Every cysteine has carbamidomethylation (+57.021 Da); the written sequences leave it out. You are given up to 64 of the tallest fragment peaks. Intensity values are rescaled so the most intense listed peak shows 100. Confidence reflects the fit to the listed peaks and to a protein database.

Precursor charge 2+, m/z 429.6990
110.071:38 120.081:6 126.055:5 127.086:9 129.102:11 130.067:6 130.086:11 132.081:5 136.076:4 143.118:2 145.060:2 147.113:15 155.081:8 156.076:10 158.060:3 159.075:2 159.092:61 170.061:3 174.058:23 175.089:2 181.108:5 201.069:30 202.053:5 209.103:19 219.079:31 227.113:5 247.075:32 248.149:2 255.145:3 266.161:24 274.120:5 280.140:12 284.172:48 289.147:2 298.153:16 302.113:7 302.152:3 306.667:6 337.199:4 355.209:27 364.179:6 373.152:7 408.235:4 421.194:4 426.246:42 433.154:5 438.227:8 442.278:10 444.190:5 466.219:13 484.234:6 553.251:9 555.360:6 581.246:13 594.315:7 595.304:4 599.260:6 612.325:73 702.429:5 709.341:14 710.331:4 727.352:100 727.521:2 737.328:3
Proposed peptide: MDWAAHK
Reliability: 99%
Runners-up: nothing close
PTMs: none
Calculated monoisotopic mass: 857.3854 Da
Neutral mass: 857.383 Da
Peptide ends: one end was not made by the enzyme
Residues the ladder does not order: none
Assignments: {"110.071": "H immonium", "129.102": "y1-H2O", "130.086": "y1-NH3", "147.113": "y1", "159.092": "W immonium", "181.108": "AH-CO internal", "209.103": "AH internal", "219.079": "a2", "247.075": "b2", "266.161": "y2-H2O", "274.120": "DW-CO internal", "280.140": "AAH internal", "284.172": "y2", "298.153": "y5-NH3++", "302.113": "DW internal", "306.667": "y5++", "337.199": "y3-H2O", "355.209": "y3", "364.179": "y6++", "373.152": "DWA internal", "408.235": "y4-H2O", "426.246": "y4", "433.154": "b3", "444.190": "DWAA internal", "466.219": "WAAH internal", "595.304": "y5-NH3", "612.325": "y5", "709.341": "y6-H2O", "710.331": "y6-NH3", "727.352": "y6"}

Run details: Organisms in this study: Homo sapiens and Mus musculus. Conditions of this sample: strain: C57BL/6; material: cerebellum; genotype: wild type; extract: whole tissue lysate (8 M urea); method: Orbitrap Exploris 480. Digested with trypsin. These are HCD spectra.